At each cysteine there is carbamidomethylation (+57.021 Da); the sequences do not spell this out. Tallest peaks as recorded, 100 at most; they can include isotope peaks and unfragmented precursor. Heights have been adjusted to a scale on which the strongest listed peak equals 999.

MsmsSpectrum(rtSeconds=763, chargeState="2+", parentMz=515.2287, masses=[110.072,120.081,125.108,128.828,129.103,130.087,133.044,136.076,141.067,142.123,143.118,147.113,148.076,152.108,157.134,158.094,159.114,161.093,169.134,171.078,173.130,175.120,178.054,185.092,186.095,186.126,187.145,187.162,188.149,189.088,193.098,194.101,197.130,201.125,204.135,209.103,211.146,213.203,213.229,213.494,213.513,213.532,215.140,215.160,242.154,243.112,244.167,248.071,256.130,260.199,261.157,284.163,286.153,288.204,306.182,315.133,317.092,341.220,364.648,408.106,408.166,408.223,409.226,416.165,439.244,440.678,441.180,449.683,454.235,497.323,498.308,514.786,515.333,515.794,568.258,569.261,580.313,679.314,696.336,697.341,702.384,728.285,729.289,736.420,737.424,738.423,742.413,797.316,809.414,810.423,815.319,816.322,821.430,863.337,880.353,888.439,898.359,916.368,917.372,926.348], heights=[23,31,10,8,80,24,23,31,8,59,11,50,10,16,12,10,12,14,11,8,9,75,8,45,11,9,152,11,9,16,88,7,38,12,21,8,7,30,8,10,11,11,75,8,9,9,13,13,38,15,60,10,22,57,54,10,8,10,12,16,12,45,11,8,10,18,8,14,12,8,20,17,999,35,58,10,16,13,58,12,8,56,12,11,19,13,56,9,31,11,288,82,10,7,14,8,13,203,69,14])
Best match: ITSCCFGGK, 99%
Modified residues: only the fixed ones
Molecular formula: C42H68N12O14S2
Theoretical neutral mass: 1028.4419 Da
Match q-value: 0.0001
Measured neutral mass: 1028.443 Da
Peak annotations: 120.081 -> immonium F | 129.103 -> y1-H2O | 130.087 -> y1-NH3 | 133.044 -> immonium C(cam) | 147.113 -> y1 | 161.093 -> TS-CO internal | 171.078 -> TS-H2O internal | 186.126 -> y2-H2O | 187.145 -> a2 | 188.149 -> a2 iso1 | 189.088 -> TS internal | 197.130 -> b2-H2O | 204.135 -> y2 | 215.140 -> b2 | 248.071 -> SC internal | 261.157 -> y3 | 284.163 -> b3-H2O | 364.648 -> y6(2+) | 408.166 -> y7(2+) | 408.223 -> y4 | 409.226 -> y4 iso1 | 449.683 -> y8-H2O(2+) | 568.258 -> y5 | 569.261 -> y5 iso1 | 728.285 -> y6 | 729.289 -> y6 iso1 | 797.316 -> y7-H2O | 815.319 -> y7 | 816.322 -> y7 iso1 | 898.359 -> y8-H2O | 916.368 -> y8 | 917.372 -> y8 iso1

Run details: The sample was sourced from Danio rerio. Conditions of this sample: material: gastrointestinal tract. The proteins had been digested by trypsin. Spectra were acquired by HCD fragmentation; the instrument was Q Exactive HF.